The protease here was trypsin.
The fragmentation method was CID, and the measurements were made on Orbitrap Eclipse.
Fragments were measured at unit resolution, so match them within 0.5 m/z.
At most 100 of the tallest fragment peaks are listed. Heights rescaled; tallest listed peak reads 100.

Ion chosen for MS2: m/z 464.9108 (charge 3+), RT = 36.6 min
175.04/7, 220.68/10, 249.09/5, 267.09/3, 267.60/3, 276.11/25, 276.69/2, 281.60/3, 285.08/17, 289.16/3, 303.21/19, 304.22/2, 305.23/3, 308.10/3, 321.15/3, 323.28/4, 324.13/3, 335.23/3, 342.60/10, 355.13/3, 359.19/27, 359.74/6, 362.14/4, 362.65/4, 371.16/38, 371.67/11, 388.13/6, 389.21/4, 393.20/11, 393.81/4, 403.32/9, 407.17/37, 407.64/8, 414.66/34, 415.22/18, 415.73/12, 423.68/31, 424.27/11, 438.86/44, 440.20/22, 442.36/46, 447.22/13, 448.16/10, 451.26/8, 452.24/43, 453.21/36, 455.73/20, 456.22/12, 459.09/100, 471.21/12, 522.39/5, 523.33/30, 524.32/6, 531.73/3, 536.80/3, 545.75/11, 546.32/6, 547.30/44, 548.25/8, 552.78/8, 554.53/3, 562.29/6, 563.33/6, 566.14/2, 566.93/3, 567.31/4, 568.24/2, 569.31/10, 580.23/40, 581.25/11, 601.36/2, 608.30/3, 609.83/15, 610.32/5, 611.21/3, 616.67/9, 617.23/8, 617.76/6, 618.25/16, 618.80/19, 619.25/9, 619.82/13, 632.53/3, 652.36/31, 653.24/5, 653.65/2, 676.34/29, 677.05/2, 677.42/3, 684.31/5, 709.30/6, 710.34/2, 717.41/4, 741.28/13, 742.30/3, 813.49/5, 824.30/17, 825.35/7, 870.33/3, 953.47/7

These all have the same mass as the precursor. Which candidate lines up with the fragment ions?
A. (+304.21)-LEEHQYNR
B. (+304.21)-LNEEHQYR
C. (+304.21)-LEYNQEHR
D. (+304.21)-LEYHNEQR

Which one? A, (+304.21)-LEEHQYNR. Ion types: b and y; matched: 14 for A, 2 for B, 10 for C and 10 for D.

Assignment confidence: almost certain
Peak identities: 175.04 (y1) | 289.16 (y2) | 359.19 (y5 2+) | 407.17 (b4 2+) | 423.68 (y6 2+) | 452.24 (y3) | 459.09 (p-H2O 3+) | 471.21 (b5 2+) | 547.30 (b2) | 548.25 (b2 iso1) | 580.23 (y4) | 581.25 (y4 iso1) | 609.83 (b7 2+) | 676.34 (b3) | 717.41 (y5) | 813.49 (b4)